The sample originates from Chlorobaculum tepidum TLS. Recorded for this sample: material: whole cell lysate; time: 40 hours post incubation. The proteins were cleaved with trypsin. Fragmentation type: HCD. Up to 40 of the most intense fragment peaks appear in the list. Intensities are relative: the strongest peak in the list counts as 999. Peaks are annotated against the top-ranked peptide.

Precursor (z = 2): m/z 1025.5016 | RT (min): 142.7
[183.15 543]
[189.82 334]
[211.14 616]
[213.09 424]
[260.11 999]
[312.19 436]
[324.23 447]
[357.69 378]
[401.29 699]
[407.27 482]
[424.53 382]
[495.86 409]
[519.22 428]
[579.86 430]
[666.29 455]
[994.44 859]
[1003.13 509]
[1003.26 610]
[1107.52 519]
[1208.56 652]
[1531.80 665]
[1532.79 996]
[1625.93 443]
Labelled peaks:
* 666.29 = y6
* 994.44 = y9 +VND
* 1107.52 = y10 +L
* 1208.56 = y11 +T
* 1531.80 = y14 +PLI
* 519.22 = b5
* 312.19 = internal-TPL
* 324.23 = internal-PLI
* 1532.79 = y14 M+1
Potential peptides:
#1 SAMQTPLITLVNDSTEKDS, 0.90
Molecular formula: C85H144N22O34S
Theoretical neutral mass: 2048.9936 Da
Matched intensity: 43%
Bonds covered: 5 of 18
Organism: Chlorobaculum tepidum
Neutral mass: 2048.989 Da